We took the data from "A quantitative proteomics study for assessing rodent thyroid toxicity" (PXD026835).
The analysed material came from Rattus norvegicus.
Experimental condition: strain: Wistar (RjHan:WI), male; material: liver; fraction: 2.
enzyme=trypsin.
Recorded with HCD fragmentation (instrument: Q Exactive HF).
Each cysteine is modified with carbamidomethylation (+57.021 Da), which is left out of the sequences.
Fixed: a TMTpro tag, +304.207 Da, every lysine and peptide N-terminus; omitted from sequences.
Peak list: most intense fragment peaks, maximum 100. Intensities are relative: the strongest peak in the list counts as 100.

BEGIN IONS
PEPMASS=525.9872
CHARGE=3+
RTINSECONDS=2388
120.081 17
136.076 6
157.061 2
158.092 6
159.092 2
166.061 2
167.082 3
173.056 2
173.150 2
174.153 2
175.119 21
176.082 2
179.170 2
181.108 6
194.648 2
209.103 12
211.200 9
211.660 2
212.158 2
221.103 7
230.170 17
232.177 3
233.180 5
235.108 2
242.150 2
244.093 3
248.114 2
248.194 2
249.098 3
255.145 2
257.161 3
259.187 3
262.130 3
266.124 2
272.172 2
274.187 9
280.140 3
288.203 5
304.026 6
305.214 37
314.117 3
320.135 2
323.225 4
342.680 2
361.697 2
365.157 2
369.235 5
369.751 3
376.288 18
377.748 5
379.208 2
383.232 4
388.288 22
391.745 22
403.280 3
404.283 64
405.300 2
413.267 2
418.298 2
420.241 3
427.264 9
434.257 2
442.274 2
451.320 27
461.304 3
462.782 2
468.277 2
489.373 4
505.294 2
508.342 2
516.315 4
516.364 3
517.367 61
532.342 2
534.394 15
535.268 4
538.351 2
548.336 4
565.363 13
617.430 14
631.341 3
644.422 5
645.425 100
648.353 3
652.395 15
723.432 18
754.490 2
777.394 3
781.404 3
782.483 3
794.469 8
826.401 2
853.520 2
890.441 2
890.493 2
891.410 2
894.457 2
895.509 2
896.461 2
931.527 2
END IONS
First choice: VLQHAASNK
Match confidence: firm, 99%
Modified residues: only the fixed ones
Elemental formula: C57[13C]14H120N16[15N]4O19
Calculated mass: 1574.9390 Da
Mass error: +0.5 ppm
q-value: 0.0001
Species: Rattus norvegicus
Residues whose order the peaks leave open: none
Fragment annotation: b(3) 645.425; b(1) 404.283; b(2) 517.367; tag ion 305.214; y(1) 451.320; b(4)^2+ 391.745; y(4) 723.432; a(1) 376.288; y(3) 652.395; a(3) 617.430; y(2) 565.363; internal HA 209.103; b(5)^2+ 427.264; y(5) 794.469; internal HA-CO 181.108; a(2) 489.373; y(2)-NH3 548.336; b(4)-NH3^2+ 383.232; b(4) 782.483; internal HAA 280.140; b(6)^2+ 462.782; internal LQ 242.150; a(4) 754.490; y(6) 931.527; internal QH 266.124; internal LQH 379.208; b(5) 853.520